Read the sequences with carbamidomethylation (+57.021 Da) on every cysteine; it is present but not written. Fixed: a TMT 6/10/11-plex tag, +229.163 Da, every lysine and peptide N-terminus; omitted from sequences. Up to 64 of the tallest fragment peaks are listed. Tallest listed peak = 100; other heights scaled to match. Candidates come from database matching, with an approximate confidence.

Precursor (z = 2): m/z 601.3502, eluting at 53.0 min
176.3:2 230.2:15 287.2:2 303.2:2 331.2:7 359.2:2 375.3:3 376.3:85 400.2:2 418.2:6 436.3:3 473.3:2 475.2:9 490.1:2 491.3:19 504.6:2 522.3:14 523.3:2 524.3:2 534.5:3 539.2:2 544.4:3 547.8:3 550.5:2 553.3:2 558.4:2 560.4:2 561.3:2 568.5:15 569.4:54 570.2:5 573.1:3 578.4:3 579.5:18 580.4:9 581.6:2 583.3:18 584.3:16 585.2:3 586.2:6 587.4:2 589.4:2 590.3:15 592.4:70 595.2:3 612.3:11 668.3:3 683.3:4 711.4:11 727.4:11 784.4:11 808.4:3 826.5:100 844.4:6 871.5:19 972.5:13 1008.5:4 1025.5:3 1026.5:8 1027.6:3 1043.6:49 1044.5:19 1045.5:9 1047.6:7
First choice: TSGHVDK
Conf.: 99%
Modified residues: only the fixed ones; Monoisotopic mass: 1200.6868 Da; Bonds covered: 6 of 6; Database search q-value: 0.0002; Organism: Rattus norvegicus; Neutral mass: 1200.686 Da; Order not fixed by the main ion series: none
Explained peaks: 303.2 [a1], 331.2 [b1], 359.2 [y1-NH3], 376.3 [y1], 400.2 [b2-H2O], 418.2 [b2], 436.3 [y6++], 473.3 [y2-H2O], 475.2 [b3], 491.3 [y2], 590.3 [y3], 592.4 [precursor-H2O++], 612.3 [b4], 711.4 [b5], 727.4 [y4], 784.4 [y5], 808.4 [b6-H2O], 826.5 [b6], 871.5 [y6]

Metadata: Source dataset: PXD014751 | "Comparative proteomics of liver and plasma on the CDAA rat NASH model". The analysed material came from Rattus norvegicus. Experimental condition: strain: Han Wistar (RjHan:WI); time: 12 weeks on diet; diet: CDAA and CSAA animals mixed in one TMT plex. Peptides were generated by digestion with trypsin. Measured on Orbitrap Fusion Lumos (CID). Low-resolution MS/MS; allow 0.5 m/z on fragment masses.